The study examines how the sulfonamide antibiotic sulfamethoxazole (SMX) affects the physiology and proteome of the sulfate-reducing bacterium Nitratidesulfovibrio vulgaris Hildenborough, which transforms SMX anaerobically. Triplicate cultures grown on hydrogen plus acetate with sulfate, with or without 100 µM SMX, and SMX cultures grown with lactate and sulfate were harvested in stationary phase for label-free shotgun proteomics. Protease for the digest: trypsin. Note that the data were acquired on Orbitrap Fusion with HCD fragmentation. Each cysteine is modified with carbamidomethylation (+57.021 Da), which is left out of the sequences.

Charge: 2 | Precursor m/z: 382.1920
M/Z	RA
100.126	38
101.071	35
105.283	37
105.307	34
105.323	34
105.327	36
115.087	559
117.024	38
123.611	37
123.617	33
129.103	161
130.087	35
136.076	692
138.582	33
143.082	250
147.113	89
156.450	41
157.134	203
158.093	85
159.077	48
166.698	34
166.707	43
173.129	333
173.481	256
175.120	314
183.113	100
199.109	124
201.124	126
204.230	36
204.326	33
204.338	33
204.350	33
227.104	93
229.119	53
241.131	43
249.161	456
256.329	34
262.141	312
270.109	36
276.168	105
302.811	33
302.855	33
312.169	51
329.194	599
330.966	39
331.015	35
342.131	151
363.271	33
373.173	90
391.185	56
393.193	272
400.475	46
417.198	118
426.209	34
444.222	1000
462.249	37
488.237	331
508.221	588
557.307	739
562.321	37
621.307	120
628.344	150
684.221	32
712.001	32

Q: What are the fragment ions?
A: y1 +R (175.120), y3 +AM[+15.9949] (393.193), y4 +D (508.221), y5 +I (621.307), b2 +AA (143.082), y1-NH3 (158.093), y3-CH4SO (329.194), y4-CH4SO (444.222), y5-CH4SO (557.307), y6-CH4SO (628.344), a2 (115.087)

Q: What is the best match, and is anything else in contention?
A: AAIDAM[+15.9949]R
ID confidence: very likely

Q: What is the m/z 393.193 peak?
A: The signal at m/z 393.193 is annotated y3: the last 3 residues (AMR), charge 1+.

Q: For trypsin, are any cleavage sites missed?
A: Missed sites: 0.

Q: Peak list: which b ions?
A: b2.

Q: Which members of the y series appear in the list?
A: y1, y3, y4 and y5.